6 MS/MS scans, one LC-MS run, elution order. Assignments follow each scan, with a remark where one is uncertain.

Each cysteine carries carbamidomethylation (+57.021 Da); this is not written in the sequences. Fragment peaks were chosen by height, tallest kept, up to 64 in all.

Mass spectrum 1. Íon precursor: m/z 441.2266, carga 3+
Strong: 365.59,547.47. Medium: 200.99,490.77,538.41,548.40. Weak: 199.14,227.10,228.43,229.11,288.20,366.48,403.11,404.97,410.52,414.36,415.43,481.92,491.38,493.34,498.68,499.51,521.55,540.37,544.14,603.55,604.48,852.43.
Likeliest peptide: DLIKTEEMNTK
Probability correct: 0.85
Monoisotopic mass: 1320.6595 Da
Precursor mass error: -1.2 ppm
Matched intensity: 80%
Cleavages seen: 3 of 10
Residues whose order the peaks leave open: D1-L2, K4-E7, M8-K11
Assignments:
a2: 200.99
b2: 229.11
y9^3: 365.59
y8-H2O^2: 481.92
y8^2: 490.77
y4: 493.34
y9^2: 547.47

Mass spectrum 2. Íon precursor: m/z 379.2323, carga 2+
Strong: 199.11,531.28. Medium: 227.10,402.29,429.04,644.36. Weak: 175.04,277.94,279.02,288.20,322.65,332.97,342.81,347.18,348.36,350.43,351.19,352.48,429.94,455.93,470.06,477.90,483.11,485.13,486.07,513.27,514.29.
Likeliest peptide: ILGADLR
Probability correct: 0.50
Other candidates: LLTSAPR (prob. 0.25)
Assignments (best match):
a2: 199.11
b2: 227.10
y6^2: 322.65
y5: 531.28
y6: 644.36

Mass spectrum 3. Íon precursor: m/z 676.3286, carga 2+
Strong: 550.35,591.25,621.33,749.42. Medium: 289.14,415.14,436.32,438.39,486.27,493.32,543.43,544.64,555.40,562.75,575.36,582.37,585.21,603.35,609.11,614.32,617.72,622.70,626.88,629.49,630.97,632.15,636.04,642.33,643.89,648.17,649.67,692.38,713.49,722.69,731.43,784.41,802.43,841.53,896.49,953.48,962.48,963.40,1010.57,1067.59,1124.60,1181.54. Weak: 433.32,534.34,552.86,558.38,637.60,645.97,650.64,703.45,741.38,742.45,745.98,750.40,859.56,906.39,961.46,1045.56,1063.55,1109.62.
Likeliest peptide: not identified

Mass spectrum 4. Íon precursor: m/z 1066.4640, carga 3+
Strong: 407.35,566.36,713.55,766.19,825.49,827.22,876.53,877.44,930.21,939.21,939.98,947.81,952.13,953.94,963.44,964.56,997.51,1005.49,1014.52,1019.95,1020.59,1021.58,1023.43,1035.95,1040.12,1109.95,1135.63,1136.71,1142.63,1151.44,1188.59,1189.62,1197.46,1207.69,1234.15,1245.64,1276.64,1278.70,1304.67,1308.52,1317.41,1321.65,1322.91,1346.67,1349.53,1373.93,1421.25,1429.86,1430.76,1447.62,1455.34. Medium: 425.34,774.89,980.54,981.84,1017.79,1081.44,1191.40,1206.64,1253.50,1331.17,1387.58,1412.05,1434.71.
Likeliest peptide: unknown

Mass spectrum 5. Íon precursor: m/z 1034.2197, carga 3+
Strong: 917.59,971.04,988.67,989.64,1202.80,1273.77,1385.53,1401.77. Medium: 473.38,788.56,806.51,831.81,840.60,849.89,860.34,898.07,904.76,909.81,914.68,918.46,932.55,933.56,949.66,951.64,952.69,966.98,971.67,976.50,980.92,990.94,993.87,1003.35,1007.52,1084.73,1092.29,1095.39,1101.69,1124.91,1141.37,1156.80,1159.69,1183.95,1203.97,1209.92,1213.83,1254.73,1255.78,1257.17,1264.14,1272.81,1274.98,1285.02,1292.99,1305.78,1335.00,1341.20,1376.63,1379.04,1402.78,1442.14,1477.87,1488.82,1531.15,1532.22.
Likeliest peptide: unassigned

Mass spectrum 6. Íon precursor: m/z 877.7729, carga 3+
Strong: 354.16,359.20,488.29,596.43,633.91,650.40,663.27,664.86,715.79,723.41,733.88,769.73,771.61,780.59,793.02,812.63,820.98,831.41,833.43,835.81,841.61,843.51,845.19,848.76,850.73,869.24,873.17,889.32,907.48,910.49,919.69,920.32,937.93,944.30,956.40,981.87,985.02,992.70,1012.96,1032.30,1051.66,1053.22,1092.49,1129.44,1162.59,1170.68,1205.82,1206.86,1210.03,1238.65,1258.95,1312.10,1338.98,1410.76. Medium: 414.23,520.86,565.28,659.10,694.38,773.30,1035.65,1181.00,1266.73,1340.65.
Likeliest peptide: no confident match

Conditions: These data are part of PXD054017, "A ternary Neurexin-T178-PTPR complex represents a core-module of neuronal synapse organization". Species listed for the study: Mus musculus and Rattus norvegicus. Multi-epitope affinity purifications with many antibodies against synaptic proteins, using solubilized mouse brain membranes, were analysed by label-free MS to map trans-synaptic protein networks; IgG and target-knockout APs serve as negative controls. Knockdown of the tetraspanin T178B in cultured neurons tested its role in the Neurexin-T178-PTPR core module. Sample details: material: brain membrane fraction; treatment: affinity purification with anti-NRX3; method: Orbitrap Elite, CID top10. Enzyme used for proteolysis: trypsin. Fragments were measured at unit resolution, so match them within 0.5 m/z.